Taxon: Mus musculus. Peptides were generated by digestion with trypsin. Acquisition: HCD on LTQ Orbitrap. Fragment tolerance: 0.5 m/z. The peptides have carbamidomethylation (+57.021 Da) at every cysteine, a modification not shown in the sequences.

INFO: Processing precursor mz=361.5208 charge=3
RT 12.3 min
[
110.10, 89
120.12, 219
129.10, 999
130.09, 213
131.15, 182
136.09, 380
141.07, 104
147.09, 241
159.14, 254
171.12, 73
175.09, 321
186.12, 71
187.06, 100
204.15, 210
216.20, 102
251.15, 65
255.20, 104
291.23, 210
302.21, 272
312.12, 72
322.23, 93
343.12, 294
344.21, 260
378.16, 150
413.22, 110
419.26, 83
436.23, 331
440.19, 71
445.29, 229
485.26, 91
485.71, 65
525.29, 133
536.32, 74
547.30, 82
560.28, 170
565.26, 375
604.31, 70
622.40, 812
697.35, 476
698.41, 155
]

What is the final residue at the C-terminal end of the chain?
The residue is lysine (K).

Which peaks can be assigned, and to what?
147.09 [y_1]; 204.15 [y_2]; 291.23 [y_3]; 378.16 [y_4]; 525.29 [y_5]; 697.35 [y_7]; 413.22 [y_8^2+]; 485.26 [y_10^2+]; 171.12 [b_2]; 440.19 [b_9^2+]; 129.10 [y_1-H2O]; 186.12 [y_2-H2O]; 120.12 [imm(F)]; 698.41 [y_7 isotope]

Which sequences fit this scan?
1. LGSKGDFSSGK (confidence 99%)

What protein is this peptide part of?
Thyroid hormone receptor-associated protein 3 (Thrap3, Q569Z6), residues 545 to 555.

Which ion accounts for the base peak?
The peak at m/z 129.10 belongs to y_1-H2O, i.e. the last residue (K), charge 1+ after loss of water.